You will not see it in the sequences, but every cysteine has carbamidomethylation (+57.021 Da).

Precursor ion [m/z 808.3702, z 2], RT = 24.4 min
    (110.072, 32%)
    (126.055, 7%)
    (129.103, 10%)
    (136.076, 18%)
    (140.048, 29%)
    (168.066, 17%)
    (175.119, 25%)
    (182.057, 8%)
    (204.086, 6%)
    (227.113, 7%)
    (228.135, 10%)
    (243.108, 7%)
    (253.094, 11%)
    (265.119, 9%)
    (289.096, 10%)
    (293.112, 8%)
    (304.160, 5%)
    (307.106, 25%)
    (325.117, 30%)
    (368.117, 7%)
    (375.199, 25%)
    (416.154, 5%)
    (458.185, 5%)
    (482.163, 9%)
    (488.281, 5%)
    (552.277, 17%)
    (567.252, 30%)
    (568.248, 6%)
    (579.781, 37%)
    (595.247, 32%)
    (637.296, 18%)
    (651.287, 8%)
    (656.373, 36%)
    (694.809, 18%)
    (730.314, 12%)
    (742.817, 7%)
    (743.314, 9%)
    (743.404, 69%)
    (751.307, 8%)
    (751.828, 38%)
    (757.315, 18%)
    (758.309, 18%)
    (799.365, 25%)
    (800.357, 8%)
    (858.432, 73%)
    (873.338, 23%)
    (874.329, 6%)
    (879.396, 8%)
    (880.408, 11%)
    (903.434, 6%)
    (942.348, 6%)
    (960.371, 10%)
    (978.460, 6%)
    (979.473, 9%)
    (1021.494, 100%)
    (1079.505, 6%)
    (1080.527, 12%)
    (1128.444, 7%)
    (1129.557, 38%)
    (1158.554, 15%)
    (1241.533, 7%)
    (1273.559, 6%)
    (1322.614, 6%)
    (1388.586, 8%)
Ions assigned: 175.119 (y1 +R), 304.160 (y2 +E), 375.199 (y3 +A), 488.281 (y4 +I), 656.373 (y6 +PA), 743.404 (y7 +S), 858.432 (y8 +D), 1021.494 (y9 +Y), 1158.554 (y10 +H), 579.781 (y10^2+), 637.296 (y11^2+ +D), 694.809 (y12^2+ +D), 751.828 (y13^2+ +N), 228.135 (b2 +IN), 458.185 (b4 +DD), 595.247 (b5 +H), 758.309 (b6 +Y), 873.338 (b7 +D), 960.371 (b8 +S), 1241.533 (b11 +PAI), 742.817 (y13-H2O^2+), 743.314 (y13-NH3^2+), 567.252 (a5), 730.314 (a6), 799.365 (p-H2O^2+), 253.094 (DH internal), 368.117 (DDH internal), 416.154 (DHY internal), 482.163 (NDDH internal), 110.072 (imm. H), 136.076 (imm. Y)
Leading candidate: INDDHYDSPAIAER [firm]
Formula: C68H102N20O26
Mass error: -1.0 ppm
Matched intensity: 66%
Bond coverage: 12 of 13
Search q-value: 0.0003
Termini: one end was not made by the enzyme

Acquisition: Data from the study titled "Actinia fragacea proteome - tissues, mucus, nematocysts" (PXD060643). Origin (species): Actinia fragacea. The protein sample was treated with trypsin for digestion. Instrument: Q Exactive HF, HCD.